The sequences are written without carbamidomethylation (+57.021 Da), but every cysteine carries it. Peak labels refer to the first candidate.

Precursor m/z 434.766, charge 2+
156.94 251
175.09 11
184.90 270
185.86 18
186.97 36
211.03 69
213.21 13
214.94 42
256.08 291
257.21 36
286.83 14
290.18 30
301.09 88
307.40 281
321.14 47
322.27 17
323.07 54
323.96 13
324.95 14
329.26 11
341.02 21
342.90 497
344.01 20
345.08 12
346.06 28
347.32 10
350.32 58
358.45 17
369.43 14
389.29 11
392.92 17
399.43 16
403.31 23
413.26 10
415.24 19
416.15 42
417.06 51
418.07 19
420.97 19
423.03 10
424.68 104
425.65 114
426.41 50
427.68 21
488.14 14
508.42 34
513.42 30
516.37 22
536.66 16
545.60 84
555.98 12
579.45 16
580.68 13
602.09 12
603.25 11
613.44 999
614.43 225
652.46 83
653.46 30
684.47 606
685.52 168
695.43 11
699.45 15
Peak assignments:
- 290.18: y2+ +DR
- 403.31: y3+ +L
- 516.37: y4+ +L
- 613.44: y5+ +P
- 307.40: y5++
- 684.47: y6+ +A
- 342.90: y6++
- 184.90: b2+ +AL
- 256.08: b3+ +A
- 156.94: a2+ or y1-H2O+
- 425.65: precursor-H2O++
- 614.43: y5+ isotope
- 685.52: y6+ isotope
Shortlist:
#1 ALAPLLDR (99%)
PTMs: none
Theoretical neutral mass: 867.5178 Da
Matched intensity: 72%
Bonds covered: 5 of 7
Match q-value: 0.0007
Protein: Chaperonin Cpn10 (LEL_06669, A0A162ITF8)
Protein positions: 14-21
Observed mass: 867.517 Da
Order not shown by the fragments: A1-L2, D7-R8

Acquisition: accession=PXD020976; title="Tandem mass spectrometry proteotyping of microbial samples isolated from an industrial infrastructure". Digestion: trypsin. The experiment used LTQ Orbitrap as its mass spectrometer. Low-resolution MS/MS; allow 0.5 m/z on fragment masses.